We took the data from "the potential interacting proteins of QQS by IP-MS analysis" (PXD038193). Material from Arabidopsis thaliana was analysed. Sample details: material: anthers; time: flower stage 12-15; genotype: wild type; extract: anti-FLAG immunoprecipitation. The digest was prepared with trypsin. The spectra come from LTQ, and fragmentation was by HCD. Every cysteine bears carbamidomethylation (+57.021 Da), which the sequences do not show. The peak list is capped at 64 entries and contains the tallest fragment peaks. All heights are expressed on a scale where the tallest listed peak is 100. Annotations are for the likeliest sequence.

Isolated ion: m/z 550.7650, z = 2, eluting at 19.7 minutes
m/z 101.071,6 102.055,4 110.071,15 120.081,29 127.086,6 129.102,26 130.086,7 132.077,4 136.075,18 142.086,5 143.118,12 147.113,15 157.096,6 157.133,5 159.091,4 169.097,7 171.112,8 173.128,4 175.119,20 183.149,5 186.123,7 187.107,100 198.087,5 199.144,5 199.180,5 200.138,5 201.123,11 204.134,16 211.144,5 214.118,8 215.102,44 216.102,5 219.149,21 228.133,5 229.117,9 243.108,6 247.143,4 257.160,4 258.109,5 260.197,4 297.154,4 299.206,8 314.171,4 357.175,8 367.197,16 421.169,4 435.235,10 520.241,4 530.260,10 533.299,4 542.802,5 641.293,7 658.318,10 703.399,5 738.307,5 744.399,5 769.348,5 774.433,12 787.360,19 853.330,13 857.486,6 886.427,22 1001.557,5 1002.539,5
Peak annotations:
147.113,y1 +K
204.134,y2 +G
367.197,y3 +Y
530.260,y4 +Y
658.318,y5 +Q
787.360,y6 +E
886.427,y7 +V
215.102,b2 +DV
314.171,b3 +V
129.102,y1-H2O
130.086,y1-NH3
186.123,y2-H2O
641.293,y5-NH3
769.348,y6-H2O
187.107,a2
199.144,internal VV
201.123,internal VE-CO
229.117,internal VE
258.109,internal EQ
357.175,internal VEQ
421.169,internal EQY
520.241,internal VEQY
101.071,imm Q
102.055,imm E
136.075,imm Y
First choice: DVVEQYYGK
Probability: 0.99
PTMs: none
Formula: C50H73N11O17
Calculated mass: 1099.5186 Da
Matched intensity: 57%
Backbone bonds with an ion: 7 of 8
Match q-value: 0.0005
Neutral mass: 1099.515 Da
Order not shown by the fragments: D1-V2